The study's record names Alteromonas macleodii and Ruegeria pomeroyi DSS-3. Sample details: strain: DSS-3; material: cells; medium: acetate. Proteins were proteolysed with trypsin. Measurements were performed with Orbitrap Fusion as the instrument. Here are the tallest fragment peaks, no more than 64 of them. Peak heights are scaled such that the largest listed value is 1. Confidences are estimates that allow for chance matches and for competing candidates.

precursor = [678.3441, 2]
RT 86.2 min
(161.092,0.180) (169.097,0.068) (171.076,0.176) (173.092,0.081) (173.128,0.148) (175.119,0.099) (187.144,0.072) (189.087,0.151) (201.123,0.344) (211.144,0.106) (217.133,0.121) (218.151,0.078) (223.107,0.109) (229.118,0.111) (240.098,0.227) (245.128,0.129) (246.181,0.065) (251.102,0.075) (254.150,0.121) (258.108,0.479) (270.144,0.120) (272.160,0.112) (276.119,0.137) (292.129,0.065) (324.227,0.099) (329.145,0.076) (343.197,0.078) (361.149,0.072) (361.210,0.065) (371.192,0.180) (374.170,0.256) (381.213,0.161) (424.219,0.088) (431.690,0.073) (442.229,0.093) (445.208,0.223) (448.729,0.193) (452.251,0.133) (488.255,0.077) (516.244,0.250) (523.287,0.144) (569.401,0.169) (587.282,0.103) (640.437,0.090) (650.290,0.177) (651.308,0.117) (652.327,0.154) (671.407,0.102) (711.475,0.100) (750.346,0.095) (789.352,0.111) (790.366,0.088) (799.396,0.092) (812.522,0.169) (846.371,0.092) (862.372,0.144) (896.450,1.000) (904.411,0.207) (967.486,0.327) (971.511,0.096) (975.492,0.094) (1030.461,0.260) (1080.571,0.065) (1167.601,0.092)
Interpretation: TSSLAPFEAAYAK (prob. 0.99)
Monoisotopic mass: 1354.6769 Da
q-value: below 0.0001
Source protein: Sulfite reductase, putative (SPO2634, Q5LQ62)
Protein's organism: Ruegeria pomeroyi
Neutral mass: 1354.674 Da
Order not fixed by the main ion series: T1-S2, A12-K13
Annotated peaks:
* 896.45 = y8
* 258.11 = b3-H2O
* 201.12 = y2-NH3
* 967.49 = y9
* 374.17 = int PFE
* 516.24 = int PFEAA
* 445.21 = int APFE
* 448.73 = y8++
* 161.09 = a2
* 371.19 = b4-H2O
* 171.08 = b2-H2O
* 381.21 = y3
* 652.33 = y6
* 189.09 = b2
* 523.29 = y5
* 276.12 = b3
* 452.25 = y4
* 245.13 = int PF
* 217.13 = int PF-CO
* 254.15 = int SLA-H2O
* 272.16 = int SLA
* 442.23 = b5-H2O
* 799.40 = y7
* 1167.60 = y11
* 218.15 = y2
* 169.10 = int AP
* 1080.57 = y10